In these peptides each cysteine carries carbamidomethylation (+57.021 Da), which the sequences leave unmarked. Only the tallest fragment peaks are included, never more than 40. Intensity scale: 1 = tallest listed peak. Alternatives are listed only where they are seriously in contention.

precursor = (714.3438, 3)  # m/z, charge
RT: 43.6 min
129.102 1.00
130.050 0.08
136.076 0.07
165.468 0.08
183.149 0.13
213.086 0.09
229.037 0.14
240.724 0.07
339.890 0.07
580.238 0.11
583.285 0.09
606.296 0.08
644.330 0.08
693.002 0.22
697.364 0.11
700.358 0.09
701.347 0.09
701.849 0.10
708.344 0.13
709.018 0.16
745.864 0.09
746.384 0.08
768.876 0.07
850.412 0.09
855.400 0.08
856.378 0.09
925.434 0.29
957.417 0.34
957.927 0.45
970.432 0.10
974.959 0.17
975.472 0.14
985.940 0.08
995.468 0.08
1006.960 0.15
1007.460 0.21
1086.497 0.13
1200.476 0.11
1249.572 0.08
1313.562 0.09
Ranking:
1) KVGGAEGTKLDDDFKEM(ox)ER 99%
PTMs: oxidation on M17
Chemical formula: C89H145N25O34S
Monoisotopic mass: 2140.0106 Da
Share of listed intensity explained: 36%
Backbone bonds with an ion: 8 of 18
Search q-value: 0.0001
Protein's organism: Homo sapiens
Observed mass: 2140.010 Da
Stretches of unproven order: G3-T8, F14-K15, E16-R19
Fragment assignments:
129.102 1.00 "n/a"
130.050 0.08 "n/a"
136.076 0.07 "n/a"
165.468 0.08 "n/a"
183.149 0.13 "n/a"
213.086 0.09 "n/a"
229.037 0.14 "n/a"
240.724 0.07 "n/a"
339.890 0.07 "n/a"
580.238 0.11 "y4"
583.285 0.09 "n/a"
606.296 0.08 "n/a"
644.330 0.08 "y5-CH4SO"
693.002 0.22 "n/a"
697.364 0.11 "n/a"
700.358 0.09 "b8"
701.347 0.09 "n/a"
701.849 0.10 "n/a"
708.344 0.13 "n/a"
709.018 0.16 "n/a"
745.864 0.09 "n/a"
746.384 0.08 "n/a"
768.876 0.07 "n/a"
850.412 0.09 "n/a"
855.400 0.08 "y6"
856.378 0.09 "y14-NH3++"
925.434 0.29 "n/a"
957.417 0.34 "y17++"
957.927 0.45 "y17++ M+1"
970.432 0.10 "y7"
974.959 0.17 "b18-H2O++"
975.472 0.14 "n/a"
985.940 0.08 "n/a"
995.468 0.08 "n/a"
1006.960 0.15 "y18++"
1007.460 0.21 "y18++ M+1"
1086.497 0.13 "n/a"
1200.476 0.11 "y9"
1249.572 0.08 "y10-CH4SO"
1313.562 0.09 "y10"

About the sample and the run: The sample under study is from Homo sapiens. Sample details: material: frontal cortex; clinical group: Alzheimer's disease. Protein cleavage by Lys-N. Note that the data were acquired on Orbitrap Eclipse with HCD fragmentation.